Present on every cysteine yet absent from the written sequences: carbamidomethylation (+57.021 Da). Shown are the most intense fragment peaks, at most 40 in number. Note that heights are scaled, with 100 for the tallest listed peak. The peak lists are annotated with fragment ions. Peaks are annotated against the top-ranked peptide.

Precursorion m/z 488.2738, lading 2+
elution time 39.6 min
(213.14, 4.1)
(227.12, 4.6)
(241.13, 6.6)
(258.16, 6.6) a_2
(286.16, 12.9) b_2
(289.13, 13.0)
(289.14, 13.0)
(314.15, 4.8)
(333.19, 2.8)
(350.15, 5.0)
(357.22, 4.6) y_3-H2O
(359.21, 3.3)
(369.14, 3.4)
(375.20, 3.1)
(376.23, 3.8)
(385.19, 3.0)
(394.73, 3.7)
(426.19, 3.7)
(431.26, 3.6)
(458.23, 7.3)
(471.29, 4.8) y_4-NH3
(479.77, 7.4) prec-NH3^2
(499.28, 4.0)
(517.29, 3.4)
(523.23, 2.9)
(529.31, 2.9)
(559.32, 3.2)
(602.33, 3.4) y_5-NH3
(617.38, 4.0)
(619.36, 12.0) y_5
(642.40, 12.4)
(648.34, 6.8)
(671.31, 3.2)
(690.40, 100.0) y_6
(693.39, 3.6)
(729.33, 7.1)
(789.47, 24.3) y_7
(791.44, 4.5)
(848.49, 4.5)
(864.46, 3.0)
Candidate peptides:
#1 WVAMISLR (90%)
PTMs: none
Formula: C45H74N12O10S
Error: -4.2 ppm
Matched intensity: 53%
Bond coverage: 3 of 7
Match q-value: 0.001
Source protein: MarR-family transcriptional regulator (CCNA_01271, A0A0H3C6Y2)
Protein's organism: Caulobacter vibrioides
Observed mass: 974.533 Da

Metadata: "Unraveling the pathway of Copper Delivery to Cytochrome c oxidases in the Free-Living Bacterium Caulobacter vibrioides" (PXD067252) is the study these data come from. The specimen is from Caulobacter vibrioides NA1000. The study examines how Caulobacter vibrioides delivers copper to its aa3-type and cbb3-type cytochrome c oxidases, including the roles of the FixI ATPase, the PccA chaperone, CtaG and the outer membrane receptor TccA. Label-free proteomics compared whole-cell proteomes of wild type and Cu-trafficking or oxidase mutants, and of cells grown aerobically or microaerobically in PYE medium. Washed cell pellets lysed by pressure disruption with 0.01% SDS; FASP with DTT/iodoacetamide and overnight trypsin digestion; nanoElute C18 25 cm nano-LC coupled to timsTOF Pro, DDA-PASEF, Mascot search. The sample: strain: NA1000; material: whole cells. Proteins were digested with trypsin. The mass spectrometer was timsTOF Pro.